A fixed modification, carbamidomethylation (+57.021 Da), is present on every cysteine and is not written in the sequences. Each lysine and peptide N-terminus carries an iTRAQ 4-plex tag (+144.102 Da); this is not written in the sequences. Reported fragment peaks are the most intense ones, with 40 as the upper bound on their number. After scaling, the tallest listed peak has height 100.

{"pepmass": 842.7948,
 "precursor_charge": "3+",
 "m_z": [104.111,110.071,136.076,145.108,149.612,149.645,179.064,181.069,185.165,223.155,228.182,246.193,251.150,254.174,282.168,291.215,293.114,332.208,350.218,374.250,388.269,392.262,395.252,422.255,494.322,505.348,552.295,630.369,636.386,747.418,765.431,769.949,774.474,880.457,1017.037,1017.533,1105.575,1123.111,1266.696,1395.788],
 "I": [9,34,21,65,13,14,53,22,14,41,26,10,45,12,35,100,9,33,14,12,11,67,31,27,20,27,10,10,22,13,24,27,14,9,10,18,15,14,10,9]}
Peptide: HLVYESDKNKDEMLTK
Probability: 99%
Lower-ranked matches: -
PTMs: only the fixed ones
Molecular formula: C100[13C]12H184N26[15N]4O33S
Calculated monoisotopic mass: 2525.3647 Da
Error: -0.8 ppm
Intensity explained: 61%
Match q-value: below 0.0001
Source protein: Reticulocalbin-1 (Rcn1, Q05186)
Protein positions: 281-296
Taxon: Mus musculus
Measured neutral mass: 2525.363 Da
Residues whose order the peaks leave open: Y4-D7, N9-K10
Ions assigned: 291.215: y1 | 392.262: y2 | 505.348: y3 | 636.386: y4 | 765.431: y5 | 880.457: y6 | 1266.696: y8 | 769.949: y9²⁺ | 1017.037: y13²⁺ | 1123.111: y15²⁺ | 282.168: b1 | 395.252: b2 | 494.322: b3 | 374.250: y2-H2O | 747.418: y5-H2O | 254.174: a1 | 293.114: int(YE) | 774.474: int(DKNK) | 110.071: Imm-H | 136.076: Imm-Y | 145.108: whole tag | 1017.533: y13²⁺ isotope

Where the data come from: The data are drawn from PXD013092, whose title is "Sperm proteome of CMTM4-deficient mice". organism=Mus musculus. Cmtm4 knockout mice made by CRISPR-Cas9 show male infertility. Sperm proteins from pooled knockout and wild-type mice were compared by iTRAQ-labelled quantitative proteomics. Conditions of this sample: material: sperm; itraq mix: Cmtm4 knockout and wild type. The sample was digested using trypsin. The instrument was Q Exactive.